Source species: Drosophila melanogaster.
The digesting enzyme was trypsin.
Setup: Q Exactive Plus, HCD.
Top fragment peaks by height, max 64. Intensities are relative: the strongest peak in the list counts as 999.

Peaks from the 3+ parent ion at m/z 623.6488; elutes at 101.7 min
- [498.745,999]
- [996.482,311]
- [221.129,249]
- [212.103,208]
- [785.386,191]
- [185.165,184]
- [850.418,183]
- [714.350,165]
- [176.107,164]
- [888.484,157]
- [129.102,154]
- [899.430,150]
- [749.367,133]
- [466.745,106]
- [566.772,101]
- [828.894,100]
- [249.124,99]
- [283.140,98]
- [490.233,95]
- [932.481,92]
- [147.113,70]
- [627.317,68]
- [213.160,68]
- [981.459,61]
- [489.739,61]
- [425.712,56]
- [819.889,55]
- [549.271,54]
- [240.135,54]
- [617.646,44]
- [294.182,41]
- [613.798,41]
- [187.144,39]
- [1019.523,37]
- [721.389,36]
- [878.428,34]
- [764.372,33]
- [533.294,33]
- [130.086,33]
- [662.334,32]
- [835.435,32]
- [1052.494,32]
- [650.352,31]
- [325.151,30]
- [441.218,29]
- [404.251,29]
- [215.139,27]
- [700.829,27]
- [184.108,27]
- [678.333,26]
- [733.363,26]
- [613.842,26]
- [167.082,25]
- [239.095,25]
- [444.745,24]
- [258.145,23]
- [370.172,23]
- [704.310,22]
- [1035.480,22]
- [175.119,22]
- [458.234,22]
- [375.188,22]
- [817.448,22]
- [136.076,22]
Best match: LVEKFEAAMTSEEKEK, high
PTMs: none | Formula: C81H133N19O29S | Calculated mass: 1867.9237 Da | Error: +0.4 ppm | Share of listed intensity explained: 29% | Cleavages seen: 11 of 15 | Protein match: Intermembrane lipid transfer protein Vps13 (Vps13, A1Z713) | Protein positions: 443-458 | Neutral mass: 1867.925 Da | Residues whose order the peaks leave open: K4-A7, K14-E15
Peaks accounted for:
  185.165 a2
  850.418 y7
  888.484 b8
  129.102 y1-H2O
  749.367 y6
  828.894 y14++
  147.113 y1
  213.160 b2
  981.459 y8
  425.712 y7++
  819.889 y14-H2O++
  617.646 precursor-H2O+++
  1019.523 b9
  878.428 y15++
  764.372 y13++
  533.294 y4
  130.086 y1-NH3
  662.334 y5
  1052.494 y9
  404.251 y3
  444.745 b8++
  258.145 y2-H2O
  375.188 y6++
  817.448 b7